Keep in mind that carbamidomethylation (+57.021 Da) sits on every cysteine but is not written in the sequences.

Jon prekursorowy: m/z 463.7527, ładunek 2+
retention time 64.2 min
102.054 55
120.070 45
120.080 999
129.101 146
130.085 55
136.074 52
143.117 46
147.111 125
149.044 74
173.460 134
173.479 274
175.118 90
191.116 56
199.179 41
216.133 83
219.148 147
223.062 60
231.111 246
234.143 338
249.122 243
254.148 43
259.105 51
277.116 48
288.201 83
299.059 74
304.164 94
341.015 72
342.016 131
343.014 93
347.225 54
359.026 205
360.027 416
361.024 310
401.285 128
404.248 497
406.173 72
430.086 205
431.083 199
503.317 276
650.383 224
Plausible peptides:
- EFFVGISK	toss-up, 50%
- EFFVGLSK	toss-up, 50%
What each peak is for the leading candidate: {"F immonium": 120.080, "y4": 404.248, "y2": 234.143, "y5": 503.317, "a2": 249.122, "y6": 650.383, "y1-H2O": 129.101, "y1": 147.111, "internal FVG": 304.164, "y2-H2O": 216.133, "b3-H2O": 406.173, "y1-NH3": 130.085, "a1": 102.054, "y3": 347.225, "b2-H2O": 259.105, "b2": 277.116}

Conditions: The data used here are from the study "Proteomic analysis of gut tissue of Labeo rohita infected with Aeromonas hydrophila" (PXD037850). The sample comes from Labeo rohita. Experimental condition: material: intestine tissue; treatment: vehicle (PBS injection); time: 48 hours post infection. The protease here was trypsin. The instrument was Orbitrap Fusion, and the fragmentation method was HCD.